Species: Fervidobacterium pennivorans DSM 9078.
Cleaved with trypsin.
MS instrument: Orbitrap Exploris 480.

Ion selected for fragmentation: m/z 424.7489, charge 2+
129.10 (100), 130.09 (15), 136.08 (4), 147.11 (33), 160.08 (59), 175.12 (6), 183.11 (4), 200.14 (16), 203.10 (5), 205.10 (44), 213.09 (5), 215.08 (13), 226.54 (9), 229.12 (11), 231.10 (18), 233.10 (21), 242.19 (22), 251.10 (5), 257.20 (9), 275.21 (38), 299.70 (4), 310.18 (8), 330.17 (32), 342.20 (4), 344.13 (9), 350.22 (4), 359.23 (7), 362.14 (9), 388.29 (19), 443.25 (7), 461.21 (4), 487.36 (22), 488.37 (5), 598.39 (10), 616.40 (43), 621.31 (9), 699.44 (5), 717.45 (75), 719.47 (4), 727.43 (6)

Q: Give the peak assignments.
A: {"y1-H2O": 129.10, "y1-NH3": 130.09, "y1": 147.11, "TE-CO internal": 203.10, "a2": 205.10, "TE-H2O internal": 213.09, "b2-H2O": 215.08, "EV internal": 229.12, "TE internal": 231.10, "b2": 233.10, "IK internal": 242.19, "y2-H2O": 257.20, "y2": 275.21, "y5-H2O++": 299.70, "TEV internal": 330.17, "EVI internal": 342.20, "b3-H2O": 344.13, "y6-H2O++": 350.22, "y6++": 359.23, "b3": 362.14, "y3": 388.29, "TEVI internal": 443.25, "b4": 461.21, "y4": 487.36, "y5-H2O": 598.39, "y5": 616.40, "y6-H2O": 699.44, "y6": 717.45}

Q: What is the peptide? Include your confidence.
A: MTEVIKK
ID confidence: almost certain

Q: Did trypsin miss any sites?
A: Uncut after K6; total 1.

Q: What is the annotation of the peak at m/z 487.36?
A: Ion: y4. m/z: 487.36. Corresponds to the last 4 residues (VIKK), charge 1+.

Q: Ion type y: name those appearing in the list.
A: y1, y2, y3, y4, y5 and y6.

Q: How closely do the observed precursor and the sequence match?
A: Since the calculated m/z is 424.7491, the error works out to -0.6 ppm.